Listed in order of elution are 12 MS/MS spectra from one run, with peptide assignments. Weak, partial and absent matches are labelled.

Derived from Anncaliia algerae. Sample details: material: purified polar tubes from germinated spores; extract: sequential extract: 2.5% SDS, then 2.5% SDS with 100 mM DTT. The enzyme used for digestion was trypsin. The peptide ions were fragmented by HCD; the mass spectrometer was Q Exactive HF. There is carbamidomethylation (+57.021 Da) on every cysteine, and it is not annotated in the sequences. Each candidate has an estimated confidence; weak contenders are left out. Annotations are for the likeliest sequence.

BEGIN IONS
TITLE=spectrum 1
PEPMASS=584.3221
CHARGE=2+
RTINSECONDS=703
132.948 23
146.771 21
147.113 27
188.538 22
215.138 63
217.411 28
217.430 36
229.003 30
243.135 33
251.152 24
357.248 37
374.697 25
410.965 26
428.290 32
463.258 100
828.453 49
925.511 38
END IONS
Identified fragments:
- 147.113: y1
- 357.248: y3
- 428.290: y4
- 828.453: y8
- 925.511: y9
- 463.258: y9(2+)
- 243.135: b2
- 215.138: a2
Rank 1: IEPSNQAAPIK (0.99)
Molecular formula: C51H86N14O17 | Error: +0.1 ppm | Protein's organism: Anncaliia algerae

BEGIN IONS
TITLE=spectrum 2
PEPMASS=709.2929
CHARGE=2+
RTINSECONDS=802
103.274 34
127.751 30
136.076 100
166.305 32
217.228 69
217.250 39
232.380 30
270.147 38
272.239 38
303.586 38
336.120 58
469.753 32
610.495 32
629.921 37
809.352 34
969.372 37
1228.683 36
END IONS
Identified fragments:
- 809.352: y7
- 969.372: y8
- 336.120: b3
- 136.076: immonium Y
Rank 1: YGDLCSTEEESK (0.90)
Molecular formula: C57H88N14O26S | Error: -0.2 ppm | Protein's organism: Anncaliia algerae

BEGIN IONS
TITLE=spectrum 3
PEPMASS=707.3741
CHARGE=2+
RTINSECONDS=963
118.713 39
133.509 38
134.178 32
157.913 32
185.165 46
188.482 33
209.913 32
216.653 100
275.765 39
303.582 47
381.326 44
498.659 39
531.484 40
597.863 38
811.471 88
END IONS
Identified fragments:
- 811.471: y8
- 185.165: a2
Rank 1: VIGGEM[Oxidation]PGPTLAQK (0.60)

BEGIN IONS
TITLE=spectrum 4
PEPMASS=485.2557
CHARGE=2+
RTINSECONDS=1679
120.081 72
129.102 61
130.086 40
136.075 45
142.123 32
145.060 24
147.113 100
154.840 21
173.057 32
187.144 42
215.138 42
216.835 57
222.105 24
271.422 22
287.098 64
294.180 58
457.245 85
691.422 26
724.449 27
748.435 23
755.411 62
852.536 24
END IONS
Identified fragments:
- 147.113: y1
- 294.180: y2
- 457.245: y3
- 173.057: b2
- 287.098: b3
- 129.102: y1-18
- 130.086: y1-17
- 145.060: a2
- 120.081: immonium F
- 136.075: immonium Y
Rank 1: DGNLIYFK (0.99)
Molecular formula: C46H68N10O13 | Error: +0.1 ppm | Protein's organism: Anncaliia algerae

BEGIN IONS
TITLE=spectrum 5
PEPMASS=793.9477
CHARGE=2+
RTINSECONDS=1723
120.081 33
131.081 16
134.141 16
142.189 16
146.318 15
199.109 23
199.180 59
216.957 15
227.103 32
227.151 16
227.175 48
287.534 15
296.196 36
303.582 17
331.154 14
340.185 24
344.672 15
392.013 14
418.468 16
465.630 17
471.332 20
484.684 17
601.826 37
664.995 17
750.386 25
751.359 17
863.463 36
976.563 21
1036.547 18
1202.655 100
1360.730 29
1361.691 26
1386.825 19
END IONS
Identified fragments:
- 750.386: y6
- 863.463: y7
- 976.563: y8
- 1202.655: y10
- 601.826: y10(2+)
- 1360.730: y12
- 227.175: b2
- 296.196: b3-18
- 199.180: a2
- 199.109: int PE-28
- 227.103: int PE
- 340.185: int PEI
- 120.081: immonium F
Rank 1: ILSAPEIIFGNEKR (0.90)
Molecular formula: C72H119N19O21 | Error: -1.2 ppm

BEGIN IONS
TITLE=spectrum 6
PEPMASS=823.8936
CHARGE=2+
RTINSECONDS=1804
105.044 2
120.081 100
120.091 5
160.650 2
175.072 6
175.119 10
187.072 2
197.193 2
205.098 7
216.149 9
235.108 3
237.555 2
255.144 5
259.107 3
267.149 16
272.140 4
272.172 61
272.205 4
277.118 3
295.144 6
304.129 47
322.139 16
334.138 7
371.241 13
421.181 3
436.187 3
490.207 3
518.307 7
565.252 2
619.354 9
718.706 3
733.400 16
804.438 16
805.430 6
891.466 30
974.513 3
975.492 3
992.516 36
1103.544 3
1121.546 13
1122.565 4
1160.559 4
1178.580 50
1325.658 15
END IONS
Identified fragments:
- 175.119: y1
- 272.172: y2
- 371.241: y3
- 518.307: y4
- 619.354: y5
- 733.400: y6
- 804.438: y7
- 891.466: y8
- 992.516: y9
- 1121.546: y10
- 1178.580: y11
- 1325.658: y12
- 175.072: b2
- 322.139: b3
- 255.144: y2-17
- 974.513: y9-18
- 975.492: y9-17
- 1103.544: y10-18
- 1160.559: y11-18
- 304.129: b3-18
- 187.072: int GE
- 205.098: int FG
- 235.108: int SF
- 267.149: int FF-28
- 295.144: int FF
- 334.138: int FGE
- 120.081: immonium F
Rank 1: SSFFGETSANTFVPR (0.99)
Molecular formula: C74H107N19O24 | Error: -0.6 ppm | Protein's organism: Anncaliia algerae

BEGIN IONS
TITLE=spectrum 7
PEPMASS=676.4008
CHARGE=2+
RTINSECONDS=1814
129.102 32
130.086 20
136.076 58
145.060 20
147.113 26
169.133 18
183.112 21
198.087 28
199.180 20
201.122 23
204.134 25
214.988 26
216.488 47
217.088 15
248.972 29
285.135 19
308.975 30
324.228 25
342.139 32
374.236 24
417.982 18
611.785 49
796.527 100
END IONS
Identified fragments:
- 147.113: y1
- 204.134: y2
- 374.236: y4
- 796.527: y8
- 145.060: b2
- 129.102: y1-18
- 130.086: y1-17
- 342.139: b4-18
- 324.228: int PLI
Rank 1: SGTNPVPLIVGIGK (0.90)
Molecular formula: C61H106N16O18 | Error: -0.0 ppm | Protein's organism: Anncaliia algerae

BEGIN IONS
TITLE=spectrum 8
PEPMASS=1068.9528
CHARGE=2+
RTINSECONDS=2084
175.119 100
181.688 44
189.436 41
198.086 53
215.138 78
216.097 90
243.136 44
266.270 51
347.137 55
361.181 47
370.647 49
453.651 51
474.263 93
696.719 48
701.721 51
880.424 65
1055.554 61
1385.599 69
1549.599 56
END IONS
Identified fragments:
- 175.119: y1
- 361.181: y3
- 474.263: y4
- 880.424: y7
- 1385.599: y11
- 243.136: b2
- 215.138: a2
- 198.086: int SQ-18
- 216.097: int SQ
- 347.137: int SQM
Rank 1: EISQMYCETDQMFLADR (0.90)
Molecular formula: C89H137N23O32S3 | Error: -2.4 ppm | Protein's organism: Anncaliia algerae

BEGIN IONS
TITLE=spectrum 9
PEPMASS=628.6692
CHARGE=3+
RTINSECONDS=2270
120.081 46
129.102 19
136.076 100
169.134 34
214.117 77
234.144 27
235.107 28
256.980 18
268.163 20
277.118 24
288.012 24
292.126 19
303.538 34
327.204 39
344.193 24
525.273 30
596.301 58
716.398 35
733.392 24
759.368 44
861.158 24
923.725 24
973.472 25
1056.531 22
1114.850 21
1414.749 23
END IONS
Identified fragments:
- 234.144: y2
- 525.273: y4
- 596.301: y5
- 759.368: y6
- 214.117: b2
- 327.204: b3
- 716.398: b6
- 129.102: y1-18
- 344.193: y3-18
- 235.107: int AY
- 268.163: int PVA
- 277.118: int FE
- 120.081: immonium F
- 136.076: immonium Y
Rank 1: VNLLFEPVAAAYAYQSK (0.90)
Molecular formula: C89H134N20O25 | Error: +1.5 ppm | Protein's organism: Anncaliia algerae

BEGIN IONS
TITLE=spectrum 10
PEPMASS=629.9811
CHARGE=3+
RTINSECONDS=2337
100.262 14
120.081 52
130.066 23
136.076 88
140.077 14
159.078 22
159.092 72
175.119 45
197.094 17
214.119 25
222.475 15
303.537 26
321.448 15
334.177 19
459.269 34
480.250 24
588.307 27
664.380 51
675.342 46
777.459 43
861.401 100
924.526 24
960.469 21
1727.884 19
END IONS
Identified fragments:
- 175.119: y1
- 459.269: y4
- 588.307: y5
- 675.342: y6
- 861.401: y8
- 960.469: y9
- 214.119: int NV
- 159.092: immonium W
Rank 1: GPELLTMWVGESEANVR (0.90)
Molecular formula: C82H130N22O27S | Error: +1.0 ppm | Protein's organism: Anncaliia algerae

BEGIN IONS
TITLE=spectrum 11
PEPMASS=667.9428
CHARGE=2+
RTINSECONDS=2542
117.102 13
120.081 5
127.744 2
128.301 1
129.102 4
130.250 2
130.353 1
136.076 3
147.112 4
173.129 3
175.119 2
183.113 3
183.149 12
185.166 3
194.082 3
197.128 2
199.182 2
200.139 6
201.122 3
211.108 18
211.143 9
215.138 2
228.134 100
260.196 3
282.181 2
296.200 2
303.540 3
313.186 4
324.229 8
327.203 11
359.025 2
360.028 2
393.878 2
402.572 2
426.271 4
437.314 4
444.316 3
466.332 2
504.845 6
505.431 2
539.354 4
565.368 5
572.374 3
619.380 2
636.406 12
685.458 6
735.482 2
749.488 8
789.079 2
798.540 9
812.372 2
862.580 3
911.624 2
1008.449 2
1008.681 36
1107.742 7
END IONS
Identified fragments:
- 147.112: y1
- 260.196: y2
- 444.316: y4
- 572.374: y5
- 685.458: y6
- 798.540: y7
- 911.624: y8
- 1008.681: y9
- 504.845: y9(2+)
- 1107.742: y10
- 228.134: b2
- 327.203: b3
- 129.102: y1-18
- 211.108: b2-17
- 200.139: a2
- 183.149: int PI-28
- 197.128: int VP
- 211.143: int PI
- 313.186: int LQA
- 324.229: int PII
- 426.271: int ILQA
- 437.314: int PIIL
- 565.368: int PIILQ
- 636.406: int PIILQA
Rank 1: VQVPIILQALLK (0.99)
Molecular formula: C64H115N15O15 | Error: +1.0 ppm | Protein's organism: Anncaliia algerae

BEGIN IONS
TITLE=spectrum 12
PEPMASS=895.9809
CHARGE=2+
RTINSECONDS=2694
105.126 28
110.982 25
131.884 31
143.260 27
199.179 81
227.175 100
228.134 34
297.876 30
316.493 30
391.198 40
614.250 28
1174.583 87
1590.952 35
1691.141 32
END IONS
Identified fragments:
- 1174.583: y10
- 227.175: b2
- 199.179: a2
- 228.134: int LN
- 391.198: int LNY
Rank 1: LLLNYPSFFTFGMIK (0.60)